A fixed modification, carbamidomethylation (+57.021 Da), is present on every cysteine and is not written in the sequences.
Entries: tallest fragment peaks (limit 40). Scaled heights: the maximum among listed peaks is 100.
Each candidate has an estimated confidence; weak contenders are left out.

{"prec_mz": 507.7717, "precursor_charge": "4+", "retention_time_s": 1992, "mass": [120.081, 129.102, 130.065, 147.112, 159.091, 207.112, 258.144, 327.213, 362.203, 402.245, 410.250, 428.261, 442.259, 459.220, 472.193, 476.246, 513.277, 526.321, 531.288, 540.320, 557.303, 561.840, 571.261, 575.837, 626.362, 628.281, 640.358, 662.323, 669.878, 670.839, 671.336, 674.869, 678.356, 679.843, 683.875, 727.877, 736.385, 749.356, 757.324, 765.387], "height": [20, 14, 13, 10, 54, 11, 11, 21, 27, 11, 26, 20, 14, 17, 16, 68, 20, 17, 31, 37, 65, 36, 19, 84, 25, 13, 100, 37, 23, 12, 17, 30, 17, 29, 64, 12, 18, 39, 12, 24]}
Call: RAVTELGRPVAESWNSQK
Match confidence: secure
Next best: n/a
Theoretical neutral mass: 2027.0548 Da | Mass error: +1.4 ppm | Backbone bonds with an ion: 12 of 17 | From protein: HLA class II histocompatibility antigen, DR beta 3 chain (HLA-DRB3, P79483) | Location: 77-94 | Organism: Homo sapiens
Fragment annotation:
129.10  y1-18
147.11  y1
159.09  imm(W)
258.14  y2-17
327.21  b3
362.20  y3
410.25  b4-18
428.26  b4
442.26  b8^2+
459.22  y4-17
476.25  y4
540.32  b10^2+
557.30  b5
575.84  b11^2+
640.36  b12^2+
662.32  y5
670.84  y12-18^2+
671.34  y12-17^2+
674.87  b13-18^2+
679.84  y12^2+
683.88  b13^2+
727.88  y13-17^2+
736.39  y13^2+
749.36  y6

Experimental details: The origin of the sample is Homo sapiens. Dissociation method: HCD.